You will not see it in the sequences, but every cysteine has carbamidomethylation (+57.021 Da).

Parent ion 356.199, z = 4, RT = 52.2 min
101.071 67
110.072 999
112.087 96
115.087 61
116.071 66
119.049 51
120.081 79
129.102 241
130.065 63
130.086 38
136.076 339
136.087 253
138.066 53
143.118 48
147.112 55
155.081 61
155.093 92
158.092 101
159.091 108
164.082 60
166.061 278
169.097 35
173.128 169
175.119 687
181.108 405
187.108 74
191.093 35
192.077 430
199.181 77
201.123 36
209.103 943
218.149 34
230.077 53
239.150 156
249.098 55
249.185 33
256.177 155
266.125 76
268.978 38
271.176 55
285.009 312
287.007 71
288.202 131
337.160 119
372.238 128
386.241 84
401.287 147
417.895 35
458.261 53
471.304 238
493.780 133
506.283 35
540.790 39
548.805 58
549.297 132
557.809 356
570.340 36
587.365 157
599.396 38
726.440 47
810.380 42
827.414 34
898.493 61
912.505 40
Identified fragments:
| m/z | ion |
|---|---|
| 175.119 | y1 +R |
| 288.202 | y2 +I |
| 401.287 | y3 +L |
| 587.365 | y4 +W |
| 372.238 | y5++ +R |
| 458.261 | y7++ +GD |
| 493.780 | y8++ +A |
| 557.809 | y9++ +Q |
| 417.895 | y10+++ +H |
| 158.092 | y1-NH3 |
| 271.176 | y2-NH3 |
| 570.340 | y4-NH3 |
| 726.440 | y5-NH3 |
| 898.493 | y7-NH3 |
| 548.805 | y9-H2O++ |
| 549.297 | y9-NH3++ |
| 143.118 | a2 |
| 337.160 | internal AHQ |
| 101.071 | Q immonium |
| 110.072 | H immonium |
| 112.087 | R-NH3 immonium |
| 159.091 | W immonium |
Best candidate: VAHQAGDRWLIR 99%
Modifications: none | Formula: C63H100N22O16 | Calculated mass: 1420.7688 Da | Bonds covered: 9 of 11 | Protein match: Major vault protein (Mvp, Q9EQK5) | Taxon: Mus musculus | Measured neutral mass: 1420.767 Da | Residues whose order the peaks leave open: V1-A2, G6-D7

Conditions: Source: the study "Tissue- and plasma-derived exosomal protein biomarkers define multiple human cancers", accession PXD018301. The study covers Homo sapiens and Mus musculus. Sample conditions: strain: Pan02 (pancreatic cancer cell line); material: exosomes from cell culture supernatant; extract: sequential ultracentrifugation, tryptic digest. Proteins were cut into peptides with trypsin. Fragmentation mode: HCD.